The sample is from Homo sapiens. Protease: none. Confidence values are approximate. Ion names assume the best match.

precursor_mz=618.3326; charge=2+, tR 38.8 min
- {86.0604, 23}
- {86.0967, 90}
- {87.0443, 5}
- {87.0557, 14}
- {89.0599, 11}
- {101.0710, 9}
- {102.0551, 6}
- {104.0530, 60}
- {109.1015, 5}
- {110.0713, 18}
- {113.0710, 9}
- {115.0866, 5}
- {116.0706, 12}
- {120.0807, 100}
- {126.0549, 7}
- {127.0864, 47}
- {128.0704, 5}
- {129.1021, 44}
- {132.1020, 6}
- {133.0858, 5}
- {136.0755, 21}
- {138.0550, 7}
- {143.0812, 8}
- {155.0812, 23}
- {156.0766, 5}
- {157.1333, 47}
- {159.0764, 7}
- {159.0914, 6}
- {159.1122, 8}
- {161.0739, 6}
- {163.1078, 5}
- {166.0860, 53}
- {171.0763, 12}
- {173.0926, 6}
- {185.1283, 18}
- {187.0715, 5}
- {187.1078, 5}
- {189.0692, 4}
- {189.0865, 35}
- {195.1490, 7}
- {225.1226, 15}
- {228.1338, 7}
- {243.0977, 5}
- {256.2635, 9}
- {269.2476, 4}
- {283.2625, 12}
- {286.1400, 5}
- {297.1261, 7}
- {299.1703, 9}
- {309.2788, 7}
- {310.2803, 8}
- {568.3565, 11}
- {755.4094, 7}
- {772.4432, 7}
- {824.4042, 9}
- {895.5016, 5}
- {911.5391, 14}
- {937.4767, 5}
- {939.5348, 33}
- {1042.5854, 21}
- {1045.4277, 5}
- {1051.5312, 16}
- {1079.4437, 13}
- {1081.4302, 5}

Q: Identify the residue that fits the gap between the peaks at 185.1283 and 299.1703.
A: Gap: 114.0420 | Match: asparagine (N) | Residue mass: 114.0429

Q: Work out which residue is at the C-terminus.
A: Phenylalanine, F.

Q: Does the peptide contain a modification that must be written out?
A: No, nothing to report.

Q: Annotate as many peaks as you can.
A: 86.0967 L/I immonium; 87.0557 N immonium; 104.0530 M immonium; 120.0807 F immonium; 157.1333 a2; 159.0764 internal GT; 161.0739 internal GM-CO; 166.0860 y1; 185.1283 b2; 189.0692 internal GM; 228.1338 internal LN; 297.1261 y2; 299.1703 b3; 568.3565 b5; 824.4042 y8; 911.5391 a10; 939.5348 b10; 1051.5312 y10

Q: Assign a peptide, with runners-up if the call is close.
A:
1. ALNIRVGGTGMF (prob. 0.99)

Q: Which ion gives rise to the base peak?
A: The ion at m/z 120.0807 is F immonium, corresponding to the immonium ion of phenylalanine.